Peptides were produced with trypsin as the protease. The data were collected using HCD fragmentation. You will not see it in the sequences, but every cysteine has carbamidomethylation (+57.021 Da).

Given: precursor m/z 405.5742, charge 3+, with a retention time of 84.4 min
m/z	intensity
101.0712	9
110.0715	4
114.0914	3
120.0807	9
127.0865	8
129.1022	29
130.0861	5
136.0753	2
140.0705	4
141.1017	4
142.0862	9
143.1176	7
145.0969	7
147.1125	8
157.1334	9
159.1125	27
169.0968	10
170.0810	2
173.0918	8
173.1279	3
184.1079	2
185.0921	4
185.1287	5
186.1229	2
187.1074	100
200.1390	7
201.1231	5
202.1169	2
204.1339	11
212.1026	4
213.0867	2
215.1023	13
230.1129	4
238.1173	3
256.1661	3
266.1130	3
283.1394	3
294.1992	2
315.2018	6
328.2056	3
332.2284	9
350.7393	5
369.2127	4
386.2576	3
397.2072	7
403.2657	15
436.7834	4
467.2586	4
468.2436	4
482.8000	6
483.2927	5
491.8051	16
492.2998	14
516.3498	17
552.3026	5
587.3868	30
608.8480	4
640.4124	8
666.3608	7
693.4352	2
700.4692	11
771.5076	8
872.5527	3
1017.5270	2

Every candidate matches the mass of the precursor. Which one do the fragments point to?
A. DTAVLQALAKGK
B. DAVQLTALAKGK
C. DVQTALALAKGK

Answer: C, DVQTALALAKGK. Matching the b and y ions to the spectrum gives 7 for A, 7 for B and 14 for C.

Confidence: 0.99
Peaks accounted for: 101.0712: Imm-Q, 129.1022: y1-H2O, 130.0861: y1-NH3, 145.0969: int. TA-CO, 147.1125: y1, 157.1334: int. AL-CO, 173.0918: int. TA, 185.1287: int. AL, 186.1229: y2-H2O, 187.1074: a2, 200.1390: int. AK, 202.1169: int. QT-CO, 204.1339: y2, 212.1026: int. QT-H2O, 215.1023: b2, 230.1129: int. QT, 256.1661: int. ALA, 294.1992: y6++, 315.2018: y3-NH3, 332.2284: y3, 350.7393: y7++, 386.2576: y8++, 403.2657: y4, 436.7834: y9++, 491.8051: y10-H2O++, 492.2998: y10-NH3++, 516.3498: y5, 587.3868: y6, 700.4692: y7, 771.5076: y8, 872.5527: y9